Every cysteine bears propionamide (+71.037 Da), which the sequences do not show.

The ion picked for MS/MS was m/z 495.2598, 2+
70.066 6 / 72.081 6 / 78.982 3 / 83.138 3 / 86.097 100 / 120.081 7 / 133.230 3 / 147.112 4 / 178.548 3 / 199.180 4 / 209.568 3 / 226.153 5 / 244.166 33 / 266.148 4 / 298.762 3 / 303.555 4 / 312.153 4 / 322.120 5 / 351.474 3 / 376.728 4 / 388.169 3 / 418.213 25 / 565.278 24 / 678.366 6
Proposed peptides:
* [Gln->pyro-Glu]-QSLLFCPK: 99%
Modifications: cyclisation to pyroglutamate on the N-terminus
Backbone bonds with an ion: 5 of 7
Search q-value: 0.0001
Species: Bos taurus
Stretches of unproven order: Q1-L3
Peak identities: imm(P) at 70.066, imm(L/I) at 86.097, imm(F) at 120.081, y1 at 147.112, y2-H2O at 226.153, y2 at 244.166, b3 at 312.153, internal FC at 322.120, y3 at 418.213, y4 at 565.278, y5 at 678.366

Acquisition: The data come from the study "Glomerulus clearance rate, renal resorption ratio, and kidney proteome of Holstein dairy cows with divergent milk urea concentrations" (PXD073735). Sample organism: Bos taurus. Proteins were subjected to digestion with trypsin. Instrument for these spectra: Q Exactive HF.